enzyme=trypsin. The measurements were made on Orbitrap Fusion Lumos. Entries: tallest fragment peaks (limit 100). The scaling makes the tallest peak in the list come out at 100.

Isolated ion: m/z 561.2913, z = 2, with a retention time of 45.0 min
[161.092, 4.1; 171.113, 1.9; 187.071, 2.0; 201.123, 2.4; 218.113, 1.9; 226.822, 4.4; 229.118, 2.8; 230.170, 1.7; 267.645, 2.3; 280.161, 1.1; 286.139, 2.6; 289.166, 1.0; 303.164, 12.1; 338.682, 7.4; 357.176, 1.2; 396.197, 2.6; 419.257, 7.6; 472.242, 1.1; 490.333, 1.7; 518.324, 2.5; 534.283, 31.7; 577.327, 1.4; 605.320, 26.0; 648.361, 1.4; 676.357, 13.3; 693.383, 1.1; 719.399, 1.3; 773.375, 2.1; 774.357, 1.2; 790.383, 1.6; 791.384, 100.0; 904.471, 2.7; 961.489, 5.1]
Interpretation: (+304.21)-NDAADLGAA
P(correct): 99%
Alternative assignments: nothing close
Mods: a TMTpro tag on the N-terminus
Mass error: -0.4 ppm
Intensity explained: 84%
Bonds covered: 7 of 8
Peptide ends: one end was not made by the enzyme
Ion assignments:
- y2, 161.092
- y3, 218.113
- b1, 419.257
- b2, 534.283
- b3, 605.320
- b4, 676.357
- b5, 791.384
- b6, 904.471
- b7, 961.489
- b5-H2O, 773.375
- b5-NH3, 774.357
- a3, 577.327
- a4, 648.361
- internal LG, 171.113
- internal DA, 187.071
- internal DL-CO, 201.123
- internal DL, 229.118
- internal DLG, 286.139
- internal ADLG, 357.176